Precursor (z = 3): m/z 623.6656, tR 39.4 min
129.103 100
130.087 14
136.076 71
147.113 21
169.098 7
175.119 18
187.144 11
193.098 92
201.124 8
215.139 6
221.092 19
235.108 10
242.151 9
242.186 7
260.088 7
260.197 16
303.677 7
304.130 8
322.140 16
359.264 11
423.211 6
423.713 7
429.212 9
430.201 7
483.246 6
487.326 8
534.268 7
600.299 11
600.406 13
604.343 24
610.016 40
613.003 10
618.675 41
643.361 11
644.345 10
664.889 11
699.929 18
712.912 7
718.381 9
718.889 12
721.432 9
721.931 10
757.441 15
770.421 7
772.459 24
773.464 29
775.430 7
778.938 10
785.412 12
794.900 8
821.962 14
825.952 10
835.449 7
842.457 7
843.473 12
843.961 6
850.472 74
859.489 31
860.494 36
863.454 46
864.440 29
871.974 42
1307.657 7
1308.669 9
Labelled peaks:
  147.11 y1
  260.20 y2
  359.26 y3
  487.33 y4
  600.41 y5
  772.46 y7
  859.49 y8
  221.09 b2
  322.14 b3
  129.10 y1-H2O
  130.09 y1-NH3
  242.19 y2-H2O
  842.46 y8-NH3
  304.13 b3-H2O
  423.21 b8-H2O²⁺
  193.10 a2
  260.09 int(SGD)
  429.21 int(KGQD)
  136.08 imm. Y
Proposed peptide: GYTLKGQDFSGDIQVIK, probability 99%
Intensity explained: 41%
Bonds covered: 9 of 16

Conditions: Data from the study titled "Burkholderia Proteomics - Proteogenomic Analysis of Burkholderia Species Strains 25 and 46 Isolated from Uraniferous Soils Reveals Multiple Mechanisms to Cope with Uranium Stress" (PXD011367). Sample origin: Burkholderia sp. H5.7(2011). Recorded for this sample: strain: SRS-46; genome: SAMN08567954; material: cells; treatment: uranyl nitrate; dose: 1000 µM uranium; time: 1 day; medium: 4 M medium with 0.04% yeast extract. Digestion of the proteins employed trypsin. Acquisition was done on Q Exactive.